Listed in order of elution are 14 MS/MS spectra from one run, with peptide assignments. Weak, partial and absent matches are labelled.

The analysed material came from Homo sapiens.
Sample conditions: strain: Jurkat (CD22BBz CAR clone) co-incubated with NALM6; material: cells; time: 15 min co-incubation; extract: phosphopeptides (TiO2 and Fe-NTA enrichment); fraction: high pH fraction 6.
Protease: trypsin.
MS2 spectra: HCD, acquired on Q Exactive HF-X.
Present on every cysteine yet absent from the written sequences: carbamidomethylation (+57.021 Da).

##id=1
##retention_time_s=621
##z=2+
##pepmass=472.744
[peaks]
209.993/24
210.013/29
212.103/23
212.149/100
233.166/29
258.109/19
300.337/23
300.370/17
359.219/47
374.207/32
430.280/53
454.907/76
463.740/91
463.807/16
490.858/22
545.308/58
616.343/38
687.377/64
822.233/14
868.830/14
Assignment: QEAADAALR
How sure: strong
Close rivals: n/a
Assignments: 463.740: p-H2O++, 687.377: y(7), 545.308: y(5), 430.280: y(4), 616.343: y(6), 258.109: b(2)

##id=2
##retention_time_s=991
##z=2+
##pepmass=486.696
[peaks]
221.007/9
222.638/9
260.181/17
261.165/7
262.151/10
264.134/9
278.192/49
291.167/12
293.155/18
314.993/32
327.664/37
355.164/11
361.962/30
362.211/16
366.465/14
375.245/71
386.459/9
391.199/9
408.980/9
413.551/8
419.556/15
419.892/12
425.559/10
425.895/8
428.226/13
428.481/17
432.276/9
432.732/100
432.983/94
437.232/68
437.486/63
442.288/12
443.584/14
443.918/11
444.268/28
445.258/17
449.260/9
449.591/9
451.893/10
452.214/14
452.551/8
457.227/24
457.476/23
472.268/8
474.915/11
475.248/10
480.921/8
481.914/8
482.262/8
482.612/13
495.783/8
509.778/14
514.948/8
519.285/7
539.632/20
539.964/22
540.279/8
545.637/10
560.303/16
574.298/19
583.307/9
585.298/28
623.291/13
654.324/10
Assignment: GYS(ph)PPESR
How sure: moderate
Close rivals: n/a
Assignments: 327.664: y(6)-H3PO4++, 585.298: y(5), 293.155: y(5)++, 654.324: y(6)-H3PO4, 262.151: y(2), 391.199: y(3)

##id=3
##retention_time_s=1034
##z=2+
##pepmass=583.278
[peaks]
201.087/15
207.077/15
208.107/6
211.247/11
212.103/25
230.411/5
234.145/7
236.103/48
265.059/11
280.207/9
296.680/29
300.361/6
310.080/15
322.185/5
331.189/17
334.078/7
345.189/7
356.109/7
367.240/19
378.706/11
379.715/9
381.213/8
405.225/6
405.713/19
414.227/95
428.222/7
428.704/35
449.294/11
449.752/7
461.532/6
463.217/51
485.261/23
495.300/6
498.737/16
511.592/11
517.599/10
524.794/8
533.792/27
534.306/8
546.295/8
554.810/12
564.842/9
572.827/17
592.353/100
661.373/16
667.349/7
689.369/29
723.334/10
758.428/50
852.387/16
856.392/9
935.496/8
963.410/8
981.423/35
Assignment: AIEENNNFSK
How sure: weak
Close rivals: ALEENNNFSK [very weak]
The I/L forms fit the peaks equally well.
Assignments (best match): 981.423: y(8), 852.387: y(7), 723.334: y(6), 381.213: y(3), 963.410: y(8)-H2O, 234.145: y(2)

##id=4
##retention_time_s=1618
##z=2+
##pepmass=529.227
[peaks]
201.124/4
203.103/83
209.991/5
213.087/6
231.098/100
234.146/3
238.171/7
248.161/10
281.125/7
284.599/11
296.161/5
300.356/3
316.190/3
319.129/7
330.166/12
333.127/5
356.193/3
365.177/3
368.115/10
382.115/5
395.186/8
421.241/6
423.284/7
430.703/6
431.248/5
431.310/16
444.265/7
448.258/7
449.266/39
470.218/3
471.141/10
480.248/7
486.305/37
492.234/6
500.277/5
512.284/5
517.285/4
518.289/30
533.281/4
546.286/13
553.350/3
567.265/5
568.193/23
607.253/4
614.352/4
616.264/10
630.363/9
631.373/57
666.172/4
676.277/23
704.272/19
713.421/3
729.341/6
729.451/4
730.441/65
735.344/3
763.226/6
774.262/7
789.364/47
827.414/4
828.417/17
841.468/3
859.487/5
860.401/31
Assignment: VALS(ph)DDETK
How sure: strong
Close rivals: n/a
Assignments: 789.364: y(7)-H3PO4, 860.401: y(8)-H3PO4, 676.277: y(6)-H3PO4, 248.161: y(2), 395.186: y(7)-H3PO4++, 774.262: y(6), 430.703: y(8)-H3PO4++, 492.234: y(4), 607.253: y(5)

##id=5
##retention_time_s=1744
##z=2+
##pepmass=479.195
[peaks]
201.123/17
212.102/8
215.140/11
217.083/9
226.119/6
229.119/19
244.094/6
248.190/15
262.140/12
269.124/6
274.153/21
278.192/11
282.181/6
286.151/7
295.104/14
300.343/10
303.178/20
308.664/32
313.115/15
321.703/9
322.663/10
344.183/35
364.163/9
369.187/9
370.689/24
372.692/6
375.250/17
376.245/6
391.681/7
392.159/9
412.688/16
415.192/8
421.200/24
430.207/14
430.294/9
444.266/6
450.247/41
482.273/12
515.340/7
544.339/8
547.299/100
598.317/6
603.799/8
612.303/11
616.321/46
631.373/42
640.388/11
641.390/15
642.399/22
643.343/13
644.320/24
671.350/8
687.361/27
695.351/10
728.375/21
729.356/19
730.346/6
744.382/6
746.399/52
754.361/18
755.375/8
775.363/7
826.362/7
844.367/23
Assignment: DGAS(ph)PFQR
How sure: very strong
Close rivals: n/a
Assignments: 547.299: y(4), 616.321: y(5)-H3PO4, 450.247: y(3), 344.183: y(6)-H3PO4++, 308.664: y(5)-H3PO4++, 687.361: y(6)-H3PO4, 274.153: y(4)++, 303.178: y(2), 313.115: b(4)-H3PO4, 430.207: p-H3PO4++, 286.151: y(2)-NH3, 744.382: y(7)-H3PO4, 244.094: b(3), 372.692: y(7)-H3PO4++

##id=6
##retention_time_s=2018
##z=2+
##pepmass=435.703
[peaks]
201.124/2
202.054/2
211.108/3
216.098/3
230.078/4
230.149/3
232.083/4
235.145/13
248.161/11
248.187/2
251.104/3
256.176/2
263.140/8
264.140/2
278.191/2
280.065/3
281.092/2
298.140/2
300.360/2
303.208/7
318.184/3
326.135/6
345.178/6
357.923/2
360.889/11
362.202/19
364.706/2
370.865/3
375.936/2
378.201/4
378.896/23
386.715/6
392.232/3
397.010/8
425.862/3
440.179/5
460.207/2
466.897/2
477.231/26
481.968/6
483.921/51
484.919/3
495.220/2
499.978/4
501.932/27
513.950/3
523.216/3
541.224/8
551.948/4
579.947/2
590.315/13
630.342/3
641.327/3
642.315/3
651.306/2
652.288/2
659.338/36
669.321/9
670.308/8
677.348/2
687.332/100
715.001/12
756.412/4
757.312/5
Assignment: LS(ph)LDNTK
How sure: strong
Close rivals: n/a
Assignments: 659.338: y(6)-H3PO4, 477.231: y(4), 362.202: y(3), 590.315: y(5), 248.161: y(2), 345.178: y(3)-NH3, 386.715: p-H3PO4++, 757.312: y(6), 230.149: y(2)-H2O, 460.207: y(4)-NH3, 281.092: b(2)

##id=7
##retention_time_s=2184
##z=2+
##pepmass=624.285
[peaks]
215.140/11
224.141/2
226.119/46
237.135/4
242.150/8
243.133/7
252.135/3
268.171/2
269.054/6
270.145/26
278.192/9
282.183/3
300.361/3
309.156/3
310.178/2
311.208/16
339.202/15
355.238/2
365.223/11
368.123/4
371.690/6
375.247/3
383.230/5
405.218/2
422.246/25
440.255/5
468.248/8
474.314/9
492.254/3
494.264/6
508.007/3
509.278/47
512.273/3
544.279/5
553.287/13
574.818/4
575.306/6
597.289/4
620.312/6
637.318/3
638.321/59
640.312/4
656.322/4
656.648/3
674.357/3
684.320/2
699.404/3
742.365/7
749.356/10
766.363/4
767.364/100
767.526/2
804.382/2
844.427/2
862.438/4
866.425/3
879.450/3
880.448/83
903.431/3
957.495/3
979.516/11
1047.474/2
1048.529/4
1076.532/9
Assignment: no peptide assigned

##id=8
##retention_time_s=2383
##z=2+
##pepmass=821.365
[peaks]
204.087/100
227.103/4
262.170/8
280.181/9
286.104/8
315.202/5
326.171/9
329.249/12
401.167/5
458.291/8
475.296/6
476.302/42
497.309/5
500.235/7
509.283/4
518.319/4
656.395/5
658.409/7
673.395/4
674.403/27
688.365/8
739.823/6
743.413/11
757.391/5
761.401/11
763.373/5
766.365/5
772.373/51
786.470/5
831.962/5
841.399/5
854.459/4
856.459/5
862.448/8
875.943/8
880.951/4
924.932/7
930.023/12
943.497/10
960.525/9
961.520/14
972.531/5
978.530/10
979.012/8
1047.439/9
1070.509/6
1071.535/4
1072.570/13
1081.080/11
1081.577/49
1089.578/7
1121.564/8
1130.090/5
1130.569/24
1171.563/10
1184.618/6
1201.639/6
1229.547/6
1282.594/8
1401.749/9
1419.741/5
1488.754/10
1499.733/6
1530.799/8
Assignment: RPEPSSDYDLS(ph)PAK
How sure: very weak
Close rivals: n/a
Assignments: 772.373: p-H3PO4++, 1047.439: b(9), 1229.547: b(11)-H3PO4, 497.309: y(5)-H3PO4, 315.202: y(3)

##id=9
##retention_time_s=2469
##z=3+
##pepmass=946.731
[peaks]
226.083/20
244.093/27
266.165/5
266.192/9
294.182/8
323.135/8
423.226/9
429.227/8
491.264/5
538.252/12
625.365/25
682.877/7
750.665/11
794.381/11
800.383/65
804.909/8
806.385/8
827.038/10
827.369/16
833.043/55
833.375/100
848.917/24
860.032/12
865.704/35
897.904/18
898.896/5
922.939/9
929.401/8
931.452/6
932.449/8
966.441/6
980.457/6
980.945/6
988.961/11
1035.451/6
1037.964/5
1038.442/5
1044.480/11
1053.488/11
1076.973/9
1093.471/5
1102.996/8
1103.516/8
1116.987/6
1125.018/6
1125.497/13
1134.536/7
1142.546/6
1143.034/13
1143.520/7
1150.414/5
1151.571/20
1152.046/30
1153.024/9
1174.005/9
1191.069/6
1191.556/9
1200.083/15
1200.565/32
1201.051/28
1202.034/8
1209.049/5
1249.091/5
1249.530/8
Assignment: no confident match

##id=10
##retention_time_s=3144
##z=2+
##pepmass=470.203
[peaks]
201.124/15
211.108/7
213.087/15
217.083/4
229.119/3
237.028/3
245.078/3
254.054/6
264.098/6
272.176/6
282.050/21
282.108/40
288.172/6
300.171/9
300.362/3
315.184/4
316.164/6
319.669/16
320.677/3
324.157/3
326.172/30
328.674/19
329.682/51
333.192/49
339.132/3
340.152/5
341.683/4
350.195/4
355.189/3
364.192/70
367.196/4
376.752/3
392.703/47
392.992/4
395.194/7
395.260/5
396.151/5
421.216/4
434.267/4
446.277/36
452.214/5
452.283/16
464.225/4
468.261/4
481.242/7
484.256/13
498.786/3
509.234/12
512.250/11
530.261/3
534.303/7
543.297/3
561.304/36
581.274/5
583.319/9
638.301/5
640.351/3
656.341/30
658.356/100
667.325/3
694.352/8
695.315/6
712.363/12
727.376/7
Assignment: GGS(ph)PDLWK
How sure: very strong
Close rivals: n/a
Assignments: 658.356: y(5), 364.192: y(6)-H3PO4++, 329.682: y(5)++, 333.192: y(2), 392.703: y(7)-H3PO4++, 446.277: y(3), 561.304: y(4), 326.172: internal PDL, 282.050: b(3), 213.087: internal PD, 201.124: internal DL-CO, 509.234: b(6)-H3PO4, 512.250: internal PDLW, 300.171: internal LW, 727.376: y(6)-H3PO4, 695.315: b(7)-H3PO4, 316.164: y(2)-NH3, 254.054: a(3), 272.176: internal LW-CO, 396.151: b(5)-H3PO4, 421.216: p-H3PO4++, 315.184: y(2)-H2O, 229.119: internal DL, 320.677: y(5)-H2O++, 543.297: y(4)-H2O, 640.351: y(5)-H2O

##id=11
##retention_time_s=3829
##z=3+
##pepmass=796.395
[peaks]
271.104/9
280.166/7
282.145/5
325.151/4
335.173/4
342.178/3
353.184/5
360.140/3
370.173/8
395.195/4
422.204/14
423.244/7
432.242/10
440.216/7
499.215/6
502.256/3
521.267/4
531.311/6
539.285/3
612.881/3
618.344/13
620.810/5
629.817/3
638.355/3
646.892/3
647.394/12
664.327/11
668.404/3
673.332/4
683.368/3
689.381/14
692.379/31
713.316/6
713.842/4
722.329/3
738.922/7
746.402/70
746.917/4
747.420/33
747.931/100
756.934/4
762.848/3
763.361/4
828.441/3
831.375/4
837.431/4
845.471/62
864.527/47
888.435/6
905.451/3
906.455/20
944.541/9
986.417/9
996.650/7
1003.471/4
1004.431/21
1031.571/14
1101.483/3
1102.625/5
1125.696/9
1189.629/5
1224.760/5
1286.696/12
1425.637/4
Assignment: unassigned

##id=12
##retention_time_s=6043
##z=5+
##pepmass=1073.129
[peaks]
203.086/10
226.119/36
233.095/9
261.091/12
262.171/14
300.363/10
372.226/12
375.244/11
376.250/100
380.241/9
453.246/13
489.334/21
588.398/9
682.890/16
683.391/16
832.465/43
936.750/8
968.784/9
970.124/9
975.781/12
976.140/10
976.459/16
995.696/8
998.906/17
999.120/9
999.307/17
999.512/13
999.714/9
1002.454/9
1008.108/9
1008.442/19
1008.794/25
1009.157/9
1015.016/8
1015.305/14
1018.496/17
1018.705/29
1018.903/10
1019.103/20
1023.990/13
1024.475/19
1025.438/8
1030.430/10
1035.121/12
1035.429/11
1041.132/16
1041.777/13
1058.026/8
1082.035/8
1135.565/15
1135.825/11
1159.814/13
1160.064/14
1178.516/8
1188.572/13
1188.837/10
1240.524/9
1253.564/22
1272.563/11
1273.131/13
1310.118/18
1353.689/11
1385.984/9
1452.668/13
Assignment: no confident match

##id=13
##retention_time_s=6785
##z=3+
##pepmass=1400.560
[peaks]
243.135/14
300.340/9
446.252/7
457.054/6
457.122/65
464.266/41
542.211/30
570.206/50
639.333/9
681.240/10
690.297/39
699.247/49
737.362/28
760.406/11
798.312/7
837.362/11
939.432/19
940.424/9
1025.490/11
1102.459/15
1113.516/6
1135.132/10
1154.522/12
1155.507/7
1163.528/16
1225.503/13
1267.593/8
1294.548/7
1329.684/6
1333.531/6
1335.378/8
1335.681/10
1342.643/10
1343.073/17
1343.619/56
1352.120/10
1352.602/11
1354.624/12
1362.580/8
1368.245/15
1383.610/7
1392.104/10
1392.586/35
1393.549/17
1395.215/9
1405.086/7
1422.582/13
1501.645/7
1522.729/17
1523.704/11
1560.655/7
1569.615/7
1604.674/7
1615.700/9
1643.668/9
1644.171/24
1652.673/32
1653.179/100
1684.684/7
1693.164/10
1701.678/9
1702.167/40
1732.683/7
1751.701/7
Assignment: none found

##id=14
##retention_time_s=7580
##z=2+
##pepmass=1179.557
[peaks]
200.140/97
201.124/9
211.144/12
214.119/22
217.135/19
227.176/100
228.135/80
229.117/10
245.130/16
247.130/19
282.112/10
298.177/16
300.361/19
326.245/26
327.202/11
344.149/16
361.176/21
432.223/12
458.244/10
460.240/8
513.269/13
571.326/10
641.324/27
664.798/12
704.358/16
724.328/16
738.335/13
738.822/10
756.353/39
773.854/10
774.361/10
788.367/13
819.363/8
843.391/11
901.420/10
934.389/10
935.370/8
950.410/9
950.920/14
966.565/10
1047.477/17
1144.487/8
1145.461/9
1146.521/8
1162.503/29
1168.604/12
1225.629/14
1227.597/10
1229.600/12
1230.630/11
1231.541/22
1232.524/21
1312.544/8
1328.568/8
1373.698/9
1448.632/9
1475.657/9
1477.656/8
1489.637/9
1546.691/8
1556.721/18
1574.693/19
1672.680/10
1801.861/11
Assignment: LIVPLSSQQDSGFDS(ph)PFVNLD
How sure: moderate
Close rivals: LIVPLSSQQDS(ph)GFDSPFVNLD [very weak]
Too few site-determining ions to place the modification firmly.
Assignments (best match): 227.176: b(2), 641.324: internal PLSSQQ, 326.245: b(3), 361.176: y(3), 247.130: y(2), 344.149: y(3)-NH3, 704.358: y(6), 298.177: internal PLS, 1225.629: b(12), 513.269: internal PLSSQ, 1168.604: b(11), 327.202: internal VNL, 571.326: internal PFVNL, 229.117: y(2)-H2O, 458.244: internal PFVN, 966.565: b(9), 460.240: y(4)